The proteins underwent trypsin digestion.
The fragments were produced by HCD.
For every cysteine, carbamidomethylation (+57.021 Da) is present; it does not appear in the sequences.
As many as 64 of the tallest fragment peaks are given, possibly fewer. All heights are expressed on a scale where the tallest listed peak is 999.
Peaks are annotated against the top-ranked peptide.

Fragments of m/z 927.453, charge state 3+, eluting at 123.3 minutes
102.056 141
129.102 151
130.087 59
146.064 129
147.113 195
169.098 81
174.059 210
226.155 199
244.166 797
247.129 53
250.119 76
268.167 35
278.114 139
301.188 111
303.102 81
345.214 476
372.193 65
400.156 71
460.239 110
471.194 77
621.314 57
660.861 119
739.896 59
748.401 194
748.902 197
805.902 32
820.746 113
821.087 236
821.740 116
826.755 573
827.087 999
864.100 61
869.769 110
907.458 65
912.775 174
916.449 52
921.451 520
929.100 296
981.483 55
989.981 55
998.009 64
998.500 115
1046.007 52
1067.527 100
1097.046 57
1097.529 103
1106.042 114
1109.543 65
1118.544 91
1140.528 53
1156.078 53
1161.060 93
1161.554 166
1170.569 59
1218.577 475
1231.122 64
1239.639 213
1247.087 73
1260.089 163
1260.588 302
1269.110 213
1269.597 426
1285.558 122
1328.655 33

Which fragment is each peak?
102.06 is imm. E | 129.10 is y1-H2O | 130.09 is y1-NH3 | 146.06 is a1 | 147.11 is y1 | 169.10 is int. PA | 174.06 is b1 | 226.16 is y2-H2O | 244.17 is y2 | 268.17 is int. PAV | 303.10 is b2 | 345.21 is y3 | 400.16 is b3 | 460.24 is y4 | 471.19 is b4 | 739.90 is y13-NH3++ | 748.40 is y13++ | 748.90 is y13++ isotope | 805.90 is y14++ | 826.76 is y22+++ | 827.09 is y22+++ isotope | 869.77 is y23+++ | 921.45 is prec-H2O+++ | 998.01 is y17++ | 1046.01 is b18++ | 1097.05 is y19-H2O++ | 1097.53 is y19-NH3++ | 1106.04 is y19++ | 1161.06 is b20++ | 1161.55 is b20++ isotope | 1218.58 is b21++ | 1231.12 is y22-NH3++ | 1239.64 is y22++ | 1260.09 is b22-H2O++ | 1260.59 is b22-NH3++ | 1269.11 is b22++ | 1285.56 is b11

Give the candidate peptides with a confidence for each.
{"(+42.01)-MEPAVSEPMRDQVARTHLTEDTPK": "99%"}